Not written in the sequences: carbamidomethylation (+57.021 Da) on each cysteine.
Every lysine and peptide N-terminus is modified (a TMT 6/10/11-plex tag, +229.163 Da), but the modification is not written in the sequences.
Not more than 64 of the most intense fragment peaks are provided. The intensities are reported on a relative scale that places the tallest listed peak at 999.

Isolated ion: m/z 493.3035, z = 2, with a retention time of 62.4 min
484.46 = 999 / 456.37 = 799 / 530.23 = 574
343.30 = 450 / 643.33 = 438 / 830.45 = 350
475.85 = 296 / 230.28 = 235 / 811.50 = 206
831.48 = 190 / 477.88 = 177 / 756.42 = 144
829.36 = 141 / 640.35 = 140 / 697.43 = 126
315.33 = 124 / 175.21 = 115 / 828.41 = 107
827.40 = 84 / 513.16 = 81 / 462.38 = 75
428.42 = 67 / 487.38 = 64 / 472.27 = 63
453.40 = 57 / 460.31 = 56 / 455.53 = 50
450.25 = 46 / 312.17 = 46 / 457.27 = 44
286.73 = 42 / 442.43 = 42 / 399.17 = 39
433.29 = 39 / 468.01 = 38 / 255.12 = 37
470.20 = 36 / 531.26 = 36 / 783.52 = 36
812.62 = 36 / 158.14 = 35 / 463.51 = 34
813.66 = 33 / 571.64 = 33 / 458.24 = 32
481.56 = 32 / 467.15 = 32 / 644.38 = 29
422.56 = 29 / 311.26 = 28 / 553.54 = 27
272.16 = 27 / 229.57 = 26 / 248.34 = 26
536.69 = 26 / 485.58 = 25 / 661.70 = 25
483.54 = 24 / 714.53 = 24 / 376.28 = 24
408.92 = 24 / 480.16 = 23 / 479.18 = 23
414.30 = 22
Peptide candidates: {"LLPSGNR": "99%"}
Modified residues: only the fixed ones | Chemical formula: C40[13C]4H77N12[15N]O12 | Precursor mass error: +0.5 ppm | Explained intensity: 60% | Bond coverage: 6 of 6 | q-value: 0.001 | Source protein: Coatomer subunit delta (PAPYR_2526, A0ABQ8UPJ9) | Residues: 38-44 | Protein's organism: Paratrimastix pyriformis | Neutral mass: 984.592 Da | Order taken from the database: none
Ions assigned: 175.21 [y1 +R]; 433.29 [y4 +SGN]; 530.23 [y5 +P]; 643.33 [y6 +L]; 343.30 [b1 +L]; 456.37 [b2 +L]; 640.35 [b4 +PS]; 697.43 [b5 +G]; 811.50 [b6 +N]; 158.14 [y1-NH3]; 272.16 [y2-NH3]; 513.16 [y5-NH3]; 315.33 [a1]; 428.42 [a2]; 783.52 [a6]; 484.46 [precursor-H2O(2+)]; 457.27 [b2+i]; 531.26 [y5+i]; 644.38 [y6+i]; 812.62 [b6+i]

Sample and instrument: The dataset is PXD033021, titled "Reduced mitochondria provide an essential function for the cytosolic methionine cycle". This sample is of Paratrimastix pyriformis origin. Sample details: material: cells; tmt channels: differential centrifugation subcellular fractions (LOPIT). Proteolysis was carried out with trypsin. Spectra were recorded on Orbitrap Fusion using CID fragmentation. Fragments were measured at unit resolution, so match them within 0.5 m/z.